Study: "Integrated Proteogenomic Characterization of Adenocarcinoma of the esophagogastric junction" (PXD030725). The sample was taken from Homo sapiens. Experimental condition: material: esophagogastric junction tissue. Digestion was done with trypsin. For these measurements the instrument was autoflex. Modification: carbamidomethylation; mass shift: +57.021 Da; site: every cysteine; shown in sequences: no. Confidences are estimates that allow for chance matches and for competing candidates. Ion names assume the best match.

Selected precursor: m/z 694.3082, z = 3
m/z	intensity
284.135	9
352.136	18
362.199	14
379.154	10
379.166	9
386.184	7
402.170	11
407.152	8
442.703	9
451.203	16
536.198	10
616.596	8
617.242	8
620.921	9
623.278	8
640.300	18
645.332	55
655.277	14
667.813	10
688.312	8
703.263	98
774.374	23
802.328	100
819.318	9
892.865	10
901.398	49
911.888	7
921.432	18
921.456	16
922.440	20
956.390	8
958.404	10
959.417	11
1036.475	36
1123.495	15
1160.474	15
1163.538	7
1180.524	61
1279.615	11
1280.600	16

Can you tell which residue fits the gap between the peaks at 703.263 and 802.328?
Gap: 99.065 | Match: valine (V) | Residue mass: 99.068

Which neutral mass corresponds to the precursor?
Taking the proton mass 1.00728 off the m/z and then multiplying by 3 gives 2079.903 Da.

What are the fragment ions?
y3 = 362.20, y5 = 645.33, y6 = 774.37, y7 = 921.46, y8 = 1036.48, y9 = 1123.50, y10 = 1180.52, y11 = 1279.62, y11++ = 640.30, b6 = 703.26, b6++ = 352.14, b7 = 802.33, b8 = 901.40, b8++ = 451.20, b9 = 958.40, b11 = 1160.47, p-H2O+++ = 688.31, internal GSDF = 407.15

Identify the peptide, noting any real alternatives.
{"DRDDNSVVGSDFEPWTNK": 0.99}

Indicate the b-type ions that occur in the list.
b6, b7, b8, b9 and b11.